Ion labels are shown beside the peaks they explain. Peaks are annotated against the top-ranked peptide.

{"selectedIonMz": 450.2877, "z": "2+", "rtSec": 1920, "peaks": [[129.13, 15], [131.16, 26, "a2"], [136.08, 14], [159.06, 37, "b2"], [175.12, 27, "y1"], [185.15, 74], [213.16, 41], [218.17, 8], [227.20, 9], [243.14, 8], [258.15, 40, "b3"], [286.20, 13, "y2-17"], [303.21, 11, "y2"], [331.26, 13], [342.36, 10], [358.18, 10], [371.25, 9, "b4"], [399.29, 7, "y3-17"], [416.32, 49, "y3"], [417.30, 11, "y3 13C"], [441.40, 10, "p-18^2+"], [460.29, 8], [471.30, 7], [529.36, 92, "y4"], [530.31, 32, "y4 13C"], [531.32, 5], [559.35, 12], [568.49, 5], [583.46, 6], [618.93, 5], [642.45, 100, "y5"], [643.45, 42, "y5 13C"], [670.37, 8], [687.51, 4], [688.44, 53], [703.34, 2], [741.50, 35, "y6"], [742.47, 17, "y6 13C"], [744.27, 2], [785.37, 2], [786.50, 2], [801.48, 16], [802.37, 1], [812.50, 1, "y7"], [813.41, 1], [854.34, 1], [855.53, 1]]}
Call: SAVLIIQR
Confidence: 0.99
PTMs: none
Formula: C40H74N12O11
Precursor error: +0.9 ppm
Matched intensity: 62%
Backbone bonds with an ion: 7 of 7
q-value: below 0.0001
Protein's organism: Mus musculus
Neutral mass: 898.561 Da
Residues the ladder does not order: none

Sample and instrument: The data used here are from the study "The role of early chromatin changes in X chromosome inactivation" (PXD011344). The sample was taken from Mus musculus. Sample conditions: strain: TX1072 female embryonic stem cell line or derived clone; material: embryonic stem cell nuclear extract; extract: anti-FLAG immunoprecipitation, on-bead digest. Digest: trypsin. Note that the data were acquired on Orbitrap Fusion with HCD fragmentation. The fragment scans are low resolution (about ±0.5 m/z).